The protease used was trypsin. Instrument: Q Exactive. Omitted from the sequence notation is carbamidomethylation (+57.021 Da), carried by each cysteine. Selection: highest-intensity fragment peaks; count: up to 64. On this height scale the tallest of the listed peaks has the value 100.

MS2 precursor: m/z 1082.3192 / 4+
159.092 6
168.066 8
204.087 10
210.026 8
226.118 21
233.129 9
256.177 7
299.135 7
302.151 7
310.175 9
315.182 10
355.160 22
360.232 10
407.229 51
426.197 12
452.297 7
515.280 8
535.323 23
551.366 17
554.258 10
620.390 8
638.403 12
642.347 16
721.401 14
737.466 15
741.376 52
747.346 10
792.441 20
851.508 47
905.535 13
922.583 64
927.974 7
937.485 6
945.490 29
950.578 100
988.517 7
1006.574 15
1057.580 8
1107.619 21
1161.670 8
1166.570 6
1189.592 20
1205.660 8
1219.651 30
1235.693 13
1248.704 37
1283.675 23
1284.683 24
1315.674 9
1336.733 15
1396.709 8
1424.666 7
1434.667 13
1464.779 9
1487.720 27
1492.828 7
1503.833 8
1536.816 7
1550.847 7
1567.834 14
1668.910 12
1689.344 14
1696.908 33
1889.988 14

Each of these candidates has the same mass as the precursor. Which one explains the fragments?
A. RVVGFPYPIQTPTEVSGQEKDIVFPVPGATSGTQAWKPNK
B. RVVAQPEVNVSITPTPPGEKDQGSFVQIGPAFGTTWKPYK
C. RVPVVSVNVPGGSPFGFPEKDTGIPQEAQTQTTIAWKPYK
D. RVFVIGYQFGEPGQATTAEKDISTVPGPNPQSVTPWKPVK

Choice C (RVPVVSVNVPGGSPFGFPEKDTGIPQEAQTQTTIAWKPYK). Tally of matched b and y ions: 2 for A, 5 for B, 23 for C and 2 for D.

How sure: very strong
Peak assignments: 310.18 = y2 | 407.23 = y3 | 535.32 = y4 | 721.40 = y5 | 792.44 = y6 | 1006.57 = y8 | 1107.62 = y9 | 1336.73 = y11 | 1464.78 = y12 | 1889.99 = y16 | 945.49 = y16 2+ | 1315.67 = y23 2+ | 256.18 = b2 | 452.30 = b4 | 551.37 = b5 | 638.40 = b6 | 737.47 = b7 | 851.51 = b8 | 950.58 = b9 | 1161.67 = b12 | 1248.70 = b13 | 1492.83 = b15 | 1696.91 = b17 | 620.39 = b6-H2O | 360.23 = b7-H2O 2+ | 922.58 = a9 | 1668.91 = a17 | 226.12 = internal PQ | 299.14 = internal PGGS | 302.15 = internal PFG | 315.18 = internal WK | 355.16 = internal PQE | 426.20 = internal PQEA | 554.26 = internal PQEAQ | 159.09 = immonium W